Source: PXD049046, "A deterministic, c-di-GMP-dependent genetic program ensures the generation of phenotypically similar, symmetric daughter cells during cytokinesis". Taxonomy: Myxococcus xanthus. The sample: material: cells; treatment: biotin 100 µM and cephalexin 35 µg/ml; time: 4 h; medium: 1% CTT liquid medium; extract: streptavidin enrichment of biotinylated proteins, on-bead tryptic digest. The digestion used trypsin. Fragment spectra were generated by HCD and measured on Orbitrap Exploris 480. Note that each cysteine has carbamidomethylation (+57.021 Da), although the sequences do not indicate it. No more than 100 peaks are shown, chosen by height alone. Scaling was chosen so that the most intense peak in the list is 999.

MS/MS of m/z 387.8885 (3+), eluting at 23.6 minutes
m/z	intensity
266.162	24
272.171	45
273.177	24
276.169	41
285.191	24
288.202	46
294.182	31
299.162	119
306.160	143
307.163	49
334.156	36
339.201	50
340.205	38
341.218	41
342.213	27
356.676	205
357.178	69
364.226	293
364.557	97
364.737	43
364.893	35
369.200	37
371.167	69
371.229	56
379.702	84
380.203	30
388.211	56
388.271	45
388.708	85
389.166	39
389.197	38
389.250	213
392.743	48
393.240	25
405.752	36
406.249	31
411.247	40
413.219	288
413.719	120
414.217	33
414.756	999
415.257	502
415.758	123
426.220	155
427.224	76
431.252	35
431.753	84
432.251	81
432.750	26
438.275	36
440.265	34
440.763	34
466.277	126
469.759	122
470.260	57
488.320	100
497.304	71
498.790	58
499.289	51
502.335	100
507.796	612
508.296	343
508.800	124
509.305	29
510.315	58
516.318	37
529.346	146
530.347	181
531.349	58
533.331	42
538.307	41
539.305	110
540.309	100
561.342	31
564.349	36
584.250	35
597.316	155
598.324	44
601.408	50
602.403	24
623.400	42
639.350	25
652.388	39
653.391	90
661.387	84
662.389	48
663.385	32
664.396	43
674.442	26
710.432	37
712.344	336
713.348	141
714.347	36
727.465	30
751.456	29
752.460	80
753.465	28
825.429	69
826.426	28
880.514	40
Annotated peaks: 272.171: y2; 727.465: y6; 364.226: y6²⁺; 414.756: y7²⁺; 507.796: y8²⁺; 334.156: b2; 411.247: y3-NH3; 510.315: y4-NH3; 623.400: y5-NH3; 710.432: y6-NH3; 405.752: y7-H2O²⁺; 498.790: y8-H2O²⁺; 306.160: a2; 307.163: a2 13C; 406.249: y7-H2O²⁺ 13C; 415.257: y7²⁺ 13C; 415.758: y7²⁺ 13C2; 499.289: y8-H2O²⁺ 13C; 508.296: y8²⁺ 13C; 508.800: y8²⁺ 13C2
ID: FWTSLVRPR, very strong
Molecular formula: C55H84N16O12
Theoretical neutral mass: 1160.6455 Da
Explained intensity: 39%
Backbone bonds with an ion: 4 of 8
Neutral mass: 1160.644 Da
Residues whose order the peaks leave open: S4-R7, P8-R9
Looks chimeric with: APLQVLLGHGR (3+, m/z 387.57): 369.200: y3; 426.220: y4; 509.305: b5; 539.305: y5; 652.388: y6; 751.456: y7